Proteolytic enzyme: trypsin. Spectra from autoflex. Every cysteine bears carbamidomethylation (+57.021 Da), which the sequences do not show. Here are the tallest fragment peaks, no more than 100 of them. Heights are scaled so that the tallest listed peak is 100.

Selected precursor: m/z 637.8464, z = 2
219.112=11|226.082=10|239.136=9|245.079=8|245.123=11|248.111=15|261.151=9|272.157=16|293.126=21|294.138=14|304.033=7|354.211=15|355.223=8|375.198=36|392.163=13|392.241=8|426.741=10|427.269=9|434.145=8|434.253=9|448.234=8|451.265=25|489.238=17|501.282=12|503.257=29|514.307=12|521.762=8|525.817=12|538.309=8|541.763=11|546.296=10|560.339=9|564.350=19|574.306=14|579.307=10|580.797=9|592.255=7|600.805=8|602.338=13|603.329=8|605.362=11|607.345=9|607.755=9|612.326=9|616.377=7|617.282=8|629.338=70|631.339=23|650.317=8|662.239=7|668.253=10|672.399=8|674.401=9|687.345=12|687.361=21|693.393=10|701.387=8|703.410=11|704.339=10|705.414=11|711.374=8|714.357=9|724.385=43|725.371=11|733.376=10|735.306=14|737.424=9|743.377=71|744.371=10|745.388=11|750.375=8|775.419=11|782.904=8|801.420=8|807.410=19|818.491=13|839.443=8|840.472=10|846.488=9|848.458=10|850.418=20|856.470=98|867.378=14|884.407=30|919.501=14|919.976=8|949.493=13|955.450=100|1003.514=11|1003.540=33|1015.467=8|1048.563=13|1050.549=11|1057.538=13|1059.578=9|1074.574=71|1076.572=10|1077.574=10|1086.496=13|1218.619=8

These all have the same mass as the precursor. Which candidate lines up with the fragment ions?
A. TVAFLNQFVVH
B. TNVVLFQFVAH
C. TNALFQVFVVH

The answer is A.

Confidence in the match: secure
Fragment assignments: 354.211 [y3], 501.282 [y4], 629.338 [y5], 743.377 [y6], 856.470 [y7], 1003.540 [y8], 1074.574 [y9], 272.157 [b3], 612.326 [y5-NH3], 839.443 [y7-NH3], 1057.538 [y9-NH3], 514.307 [b5-H2O], 1003.514 [b9-NH3], 503.257 [internal FLNQ]